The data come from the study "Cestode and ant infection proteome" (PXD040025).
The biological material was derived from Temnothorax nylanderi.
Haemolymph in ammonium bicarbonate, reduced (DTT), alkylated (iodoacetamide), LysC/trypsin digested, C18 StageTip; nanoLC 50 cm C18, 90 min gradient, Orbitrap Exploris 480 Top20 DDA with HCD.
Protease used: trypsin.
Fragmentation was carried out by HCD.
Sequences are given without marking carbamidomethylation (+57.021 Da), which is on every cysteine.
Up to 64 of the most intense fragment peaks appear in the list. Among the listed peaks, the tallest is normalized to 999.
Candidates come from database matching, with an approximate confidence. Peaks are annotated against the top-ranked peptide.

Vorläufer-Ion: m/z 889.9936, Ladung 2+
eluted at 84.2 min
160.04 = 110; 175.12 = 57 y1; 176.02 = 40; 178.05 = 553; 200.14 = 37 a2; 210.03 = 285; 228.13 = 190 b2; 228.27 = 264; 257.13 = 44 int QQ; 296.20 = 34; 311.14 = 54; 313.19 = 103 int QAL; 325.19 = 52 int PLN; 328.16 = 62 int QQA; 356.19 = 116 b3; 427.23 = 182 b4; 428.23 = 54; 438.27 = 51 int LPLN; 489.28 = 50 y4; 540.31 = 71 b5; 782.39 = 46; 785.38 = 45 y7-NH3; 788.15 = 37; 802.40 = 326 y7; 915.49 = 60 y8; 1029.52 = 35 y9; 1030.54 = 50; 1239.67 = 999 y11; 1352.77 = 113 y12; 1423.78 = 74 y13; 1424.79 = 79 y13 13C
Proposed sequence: VQQALPLNIPSETNVR (prob. 99%)
PTMs: none; Elemental formula: C77H131N23O25; Theoretical neutral mass: 1777.9686 Da; Mass error: +2.2 ppm; Explained intensity: 64%; Order not fixed by the main ion series: V1-Q2, P6-L7, P10-E12, T13-V15